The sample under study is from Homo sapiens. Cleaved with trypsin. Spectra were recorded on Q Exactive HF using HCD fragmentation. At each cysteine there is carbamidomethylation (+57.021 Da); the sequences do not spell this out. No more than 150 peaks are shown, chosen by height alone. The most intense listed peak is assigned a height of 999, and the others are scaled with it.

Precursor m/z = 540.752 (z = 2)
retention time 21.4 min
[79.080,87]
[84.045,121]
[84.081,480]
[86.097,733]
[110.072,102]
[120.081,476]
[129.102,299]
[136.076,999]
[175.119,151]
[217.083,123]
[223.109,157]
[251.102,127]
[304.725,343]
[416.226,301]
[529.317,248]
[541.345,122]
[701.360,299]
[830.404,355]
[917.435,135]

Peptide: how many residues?
The peptide is 10 residues long.

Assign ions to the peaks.
84.045 imm(E-H2O), 86.097 imm(L/I), 136.076 imm(Y), 175.119 y1, 217.083 int. SE, 223.109 a2, 251.102 b2, 416.226 y4, 529.317 y5, 701.360 y7, 830.404 y8, 917.435 y9

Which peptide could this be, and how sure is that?
YSEGDLPGSR
Estimated confidence: 99%

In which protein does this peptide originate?
Intraflagellar transport protein 70B (IFT70B, Q8N4P2), residues 124 to 133; it is shared, with other genes numbering 1.

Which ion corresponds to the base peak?
Peak m/z 136.076 -> imm(Y): the immonium ion of tyrosine.

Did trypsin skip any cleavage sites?
None.